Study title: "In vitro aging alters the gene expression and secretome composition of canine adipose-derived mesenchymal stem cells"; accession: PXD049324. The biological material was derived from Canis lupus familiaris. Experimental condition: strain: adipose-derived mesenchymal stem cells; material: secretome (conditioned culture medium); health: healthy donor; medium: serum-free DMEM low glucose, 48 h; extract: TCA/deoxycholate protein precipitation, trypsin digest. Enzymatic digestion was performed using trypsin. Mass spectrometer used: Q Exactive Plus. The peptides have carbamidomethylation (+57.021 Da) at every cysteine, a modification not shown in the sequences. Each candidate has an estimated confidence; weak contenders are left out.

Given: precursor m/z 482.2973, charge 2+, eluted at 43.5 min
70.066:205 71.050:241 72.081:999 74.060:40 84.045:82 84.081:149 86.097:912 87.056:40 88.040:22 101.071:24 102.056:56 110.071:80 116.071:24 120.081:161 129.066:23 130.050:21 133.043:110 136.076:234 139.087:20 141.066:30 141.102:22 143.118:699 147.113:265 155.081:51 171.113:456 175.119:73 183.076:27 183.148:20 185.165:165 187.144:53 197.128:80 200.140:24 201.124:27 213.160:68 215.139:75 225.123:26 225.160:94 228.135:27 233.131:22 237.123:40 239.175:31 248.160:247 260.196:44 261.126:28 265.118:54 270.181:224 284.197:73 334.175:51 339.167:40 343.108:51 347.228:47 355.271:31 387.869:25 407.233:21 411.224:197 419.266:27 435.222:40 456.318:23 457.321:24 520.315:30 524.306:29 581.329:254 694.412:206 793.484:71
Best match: GLVLGIYTK (prob. 0.99)
Molecular formula: C46H78N10O12
Theoretical neutral mass: 962.5801 Da
Precursor error: -0.0 ppm
Species: Canis lupus
Neutral mass: 962.580 Da
Stretches of unproven order: G1-L2
Peaks accounted for: 72.081 Imm-V, 74.060 Imm-T, 84.081 Imm-K-NH3, 86.097 Imm-L/I, 136.076 Imm-Y, 143.118 a2, 147.113 y1, 171.113 b2, 185.165 internal LV-CO, 213.160 internal LV, 237.123 internal YT-CO, 248.160 y2, 265.118 internal YT, 270.181 b3, 284.197 internal LGI, 334.175 internal GIY, 411.224 y3, 435.222 internal GIYT, 524.306 y4, 581.329 y5, 694.412 y6, 793.484 y7